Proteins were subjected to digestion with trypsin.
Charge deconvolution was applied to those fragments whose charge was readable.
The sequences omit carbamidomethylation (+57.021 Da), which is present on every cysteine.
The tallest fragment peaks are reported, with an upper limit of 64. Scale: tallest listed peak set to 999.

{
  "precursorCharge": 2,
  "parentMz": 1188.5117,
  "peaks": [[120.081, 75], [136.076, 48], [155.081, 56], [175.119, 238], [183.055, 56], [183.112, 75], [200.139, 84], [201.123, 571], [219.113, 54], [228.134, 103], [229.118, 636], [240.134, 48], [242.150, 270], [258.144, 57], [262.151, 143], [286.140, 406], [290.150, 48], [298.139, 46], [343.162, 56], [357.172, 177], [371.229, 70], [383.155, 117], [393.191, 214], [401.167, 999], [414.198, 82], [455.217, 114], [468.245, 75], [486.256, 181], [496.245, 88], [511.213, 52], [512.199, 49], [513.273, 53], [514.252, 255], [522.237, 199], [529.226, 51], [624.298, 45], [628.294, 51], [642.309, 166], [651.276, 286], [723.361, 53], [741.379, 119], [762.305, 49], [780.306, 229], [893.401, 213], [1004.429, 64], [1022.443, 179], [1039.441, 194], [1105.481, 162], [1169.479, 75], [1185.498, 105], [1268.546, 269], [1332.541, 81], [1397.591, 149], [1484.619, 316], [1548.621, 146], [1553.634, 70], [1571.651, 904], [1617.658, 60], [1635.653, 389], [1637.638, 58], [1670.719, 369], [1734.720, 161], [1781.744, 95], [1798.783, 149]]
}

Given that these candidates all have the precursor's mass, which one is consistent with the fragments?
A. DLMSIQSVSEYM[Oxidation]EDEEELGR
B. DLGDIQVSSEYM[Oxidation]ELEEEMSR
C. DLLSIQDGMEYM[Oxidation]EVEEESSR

DLGDIQVSSEYM[Oxidation]ELEEEMSR, labeled B.

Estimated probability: 99%
Interpreted peaks: 136.08: imm. Y, 175.12: y(1), 200.14: QV-CO internal, 201.12: a(2), 228.13: QV internal, 229.12: b(2), 242.15: IQ internal, 258.14: a(3), 262.15: y(2), 286.14: b(3), 383.16: b(4)-H2O, 393.19: y(3), 401.17: b(4), 414.20: GDIQ internal, 486.26: a(5), 496.25: b(5)-H2O, 514.25: b(5), 522.24: y(4), 624.30: b(6)-H2O, 642.31: b(6), 651.28: y(5), 723.36: b(7)-H2O, 741.38: b(7), 762.31: y(6)-H2O, 893.40: y(7), 1004.43: y(8)-H2O, 1022.44: y(8), 1105.48: y(9)-CH4SO, 1169.48: y(9), 1268.55: y(10)-CH4SO, 1332.54: y(10), 1397.59: y(11)-CH4SO, 1484.62: y(12)-CH4SO, 1548.62: y(12), 1571.65: y(13)-CH4SO, 1635.65: y(13), 1670.72: y(14)-CH4SO, 1734.72: y(14), 1798.78: y(15)-CH4SO